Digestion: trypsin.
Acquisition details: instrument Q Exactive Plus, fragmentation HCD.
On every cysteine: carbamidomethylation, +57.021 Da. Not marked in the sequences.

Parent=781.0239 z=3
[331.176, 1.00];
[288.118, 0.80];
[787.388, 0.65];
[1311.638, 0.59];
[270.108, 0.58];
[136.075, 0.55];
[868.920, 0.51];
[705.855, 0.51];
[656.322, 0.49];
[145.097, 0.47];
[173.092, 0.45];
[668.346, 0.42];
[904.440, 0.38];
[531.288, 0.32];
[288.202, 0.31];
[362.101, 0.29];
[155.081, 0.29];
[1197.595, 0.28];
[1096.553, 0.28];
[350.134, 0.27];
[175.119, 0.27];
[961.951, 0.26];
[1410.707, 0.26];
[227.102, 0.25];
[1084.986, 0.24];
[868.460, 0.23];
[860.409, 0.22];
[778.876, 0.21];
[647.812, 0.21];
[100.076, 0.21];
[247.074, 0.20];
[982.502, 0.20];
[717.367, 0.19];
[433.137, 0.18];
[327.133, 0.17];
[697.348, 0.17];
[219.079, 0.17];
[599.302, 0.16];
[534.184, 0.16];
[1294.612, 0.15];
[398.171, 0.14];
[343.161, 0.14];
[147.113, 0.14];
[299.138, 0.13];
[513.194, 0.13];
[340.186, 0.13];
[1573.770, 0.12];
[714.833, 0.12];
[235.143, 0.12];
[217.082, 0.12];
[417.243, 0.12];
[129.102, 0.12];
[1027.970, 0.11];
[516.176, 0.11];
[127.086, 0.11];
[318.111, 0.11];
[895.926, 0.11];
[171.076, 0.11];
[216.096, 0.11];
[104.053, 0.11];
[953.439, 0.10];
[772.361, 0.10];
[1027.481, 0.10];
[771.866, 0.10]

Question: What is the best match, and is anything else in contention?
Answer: ATDMDAYYVNTNNSLHNELR - very strong

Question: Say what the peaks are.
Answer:
y1: 175.12
y2: 288.20
y3: 417.24
y4: 531.29
y5: 668.35
y7: 868.46
y8: 982.50
y9: 1096.55
y10: 1197.60
y10 2+: 599.30
y11: 1311.64
y11 2+: 656.32
y12: 1410.71
y12 2+: 705.86
y13: 1573.77
y13 2+: 787.39
y14 2+: 868.92
y15 2+: 904.44
y16 2+: 961.95
y17 2+: 1027.48
y18 2+: 1084.99
b2: 173.09
b3: 288.12
b5: 534.18
y11-NH3: 1294.61
y11-NH3 2+: 647.81
y12-NH3 2+: 697.35
y13-NH3 2+: 778.88
y14-NH3 2+: 860.41
y15-NH3 2+: 895.93
y16-NH3 2+: 953.44
b2-H2O: 155.08
b3-H2O: 270.11
b5-H2O: 516.18
a2: 145.10
internal-NT: 216.10
internal-TD: 217.08
internal-DM-CO: 219.08
internal-DM: 247.07
internal-YY-CO: 299.14
internal-MDA: 318.11
internal-YY: 327.13
internal-DAY: 350.13
internal-DMD: 362.10
internal-AYY: 398.17
internal-DMDA: 433.14
internal-DAYY: 513.19
imm M: 104.05
imm Y: 136.08

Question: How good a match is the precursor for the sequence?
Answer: The theoretical m/z is 781.0220, which gives an error of +2.5 ppm.

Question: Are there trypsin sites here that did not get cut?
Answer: Zero.

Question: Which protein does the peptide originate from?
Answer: DUF7725 domain-containing protein (AXG93_3986s1230, A0A176VQF2), residues 334 to 353.

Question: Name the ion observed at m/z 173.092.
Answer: m/z 173.092 is assigned as b2, that is, the first 2 residues (AT), charge 1+.